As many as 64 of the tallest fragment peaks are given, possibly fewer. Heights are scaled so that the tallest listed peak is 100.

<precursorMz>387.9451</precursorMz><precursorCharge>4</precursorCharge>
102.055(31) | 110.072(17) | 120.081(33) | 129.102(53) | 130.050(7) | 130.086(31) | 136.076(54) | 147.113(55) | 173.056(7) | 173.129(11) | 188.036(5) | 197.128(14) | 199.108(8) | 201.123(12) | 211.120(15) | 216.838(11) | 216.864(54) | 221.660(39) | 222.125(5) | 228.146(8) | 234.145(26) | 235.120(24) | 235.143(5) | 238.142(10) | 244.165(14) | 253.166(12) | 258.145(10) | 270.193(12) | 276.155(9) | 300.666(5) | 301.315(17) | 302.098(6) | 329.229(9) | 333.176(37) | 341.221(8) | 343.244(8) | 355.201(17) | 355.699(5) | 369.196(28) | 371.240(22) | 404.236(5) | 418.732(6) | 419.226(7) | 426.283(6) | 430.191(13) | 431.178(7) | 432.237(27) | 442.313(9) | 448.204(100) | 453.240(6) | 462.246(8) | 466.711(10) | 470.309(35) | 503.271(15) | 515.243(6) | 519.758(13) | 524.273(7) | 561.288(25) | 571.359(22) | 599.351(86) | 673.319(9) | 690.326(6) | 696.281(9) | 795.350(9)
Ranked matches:
#1 ARFGAPHVSDNYSK (99%)
Modified residues: none; Elemental formula: C68H101N21O21; Monoisotopic mass: 1547.7481 Da; Error: +2.1 ppm; Bonds covered: 11 of 13; Protein: Serine/threonine-protein phosphatase 6 regulatory subunit 2 (Ppp6r2, Q8R3Q2); Location: 629-642; Taxon: Mus musculus; Residues the ladder does not order: A1-R2, F3-G4
Peak labels: 147.113 [y_1] | 234.145 [y_2] | 199.108 [y_3 2+] | 228.146 [b_2] | 432.237 [b_4] | 503.271 [b_5] | 300.666 [b_6 2+] | 369.196 [b_7 2+] | 418.732 [b_8 2+] | 462.246 [b_9 2+] | 519.758 [b_10 2+] | 129.102 [y_1-H2O] | 130.086 [y_1-NH3] | 696.281 [y_6-NH3] | 795.350 [y_7-NH3] | 466.711 [y_8-NH3 2+] | 211.120 [b_2-NH3] | 453.240 [b_9-H2O 2+] | 110.072 [imm H] | 120.081 [imm F] | 136.076 [imm Y]

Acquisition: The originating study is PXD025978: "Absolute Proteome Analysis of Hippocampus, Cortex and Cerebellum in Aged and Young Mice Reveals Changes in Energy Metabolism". Source organism: Mus musculus. Experimental condition: strain: C57BL/10J; extract: SDS lysate, MED FASP LysC and trypsin digest. Proteolysis was carried out with trypsin. Acquisition details: instrument Q Exactive HF, fragmentation HCD.